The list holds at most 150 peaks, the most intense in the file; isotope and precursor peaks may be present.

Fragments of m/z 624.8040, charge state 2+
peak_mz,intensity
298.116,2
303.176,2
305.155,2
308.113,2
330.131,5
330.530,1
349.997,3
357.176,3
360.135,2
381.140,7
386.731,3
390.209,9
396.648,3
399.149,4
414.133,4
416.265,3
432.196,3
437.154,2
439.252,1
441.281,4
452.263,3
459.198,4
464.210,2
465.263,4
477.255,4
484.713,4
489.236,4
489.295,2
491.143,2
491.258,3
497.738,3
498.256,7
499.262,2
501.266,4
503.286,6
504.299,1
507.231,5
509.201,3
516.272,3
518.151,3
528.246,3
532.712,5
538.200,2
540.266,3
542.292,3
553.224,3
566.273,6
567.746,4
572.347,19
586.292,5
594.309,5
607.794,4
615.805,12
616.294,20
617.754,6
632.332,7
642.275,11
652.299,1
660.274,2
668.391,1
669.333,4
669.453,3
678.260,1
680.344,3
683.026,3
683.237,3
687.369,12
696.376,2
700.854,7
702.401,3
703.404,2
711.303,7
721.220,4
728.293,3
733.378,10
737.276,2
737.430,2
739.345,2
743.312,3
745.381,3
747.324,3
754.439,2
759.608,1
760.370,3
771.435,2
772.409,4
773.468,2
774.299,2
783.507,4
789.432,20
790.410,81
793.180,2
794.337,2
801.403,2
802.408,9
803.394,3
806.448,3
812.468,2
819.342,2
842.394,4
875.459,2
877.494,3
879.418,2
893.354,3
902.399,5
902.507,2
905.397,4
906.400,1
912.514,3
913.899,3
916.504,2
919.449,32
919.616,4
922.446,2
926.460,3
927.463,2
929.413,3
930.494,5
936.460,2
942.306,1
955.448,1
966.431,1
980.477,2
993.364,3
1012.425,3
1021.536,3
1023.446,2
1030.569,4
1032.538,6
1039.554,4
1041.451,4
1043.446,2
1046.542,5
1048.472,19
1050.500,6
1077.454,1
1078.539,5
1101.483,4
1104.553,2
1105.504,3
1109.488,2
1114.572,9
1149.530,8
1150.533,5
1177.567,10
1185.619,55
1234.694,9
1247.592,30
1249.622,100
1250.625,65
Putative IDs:
* VTEEGTELSQR, firm
Intensity explained: 25% | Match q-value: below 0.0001 | From protein: A-kinase anchor protein 9 (AKAP9, Q99996) | Protein positions: 1814-1824 | Neutral mass: 1247.593 Da
Assigned peaks: 303.176 is y2, 390.209 is y3, 503.286 is y4, 632.332 is y5, 733.378 is y6, 790.410 is y7, 919.449 is y8, 1048.472 is y9, 1149.530 is y10, 459.198 is b4, 772.409 is y7-H2O, 902.399 is y8-NH3, 566.273 is y10-H2O²⁺, 728.293 is b7-H2O, 615.805 is precursor-H2O²⁺, 616.294 is precursor-NH3²⁺, 360.135 is int TEE, 1150.533 is y10 13C

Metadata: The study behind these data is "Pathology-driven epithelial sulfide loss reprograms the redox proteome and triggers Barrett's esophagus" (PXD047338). Species sampled: Homo sapiens. The digest was prepared with trypsin. Data were collected on timsTOF Pro 2.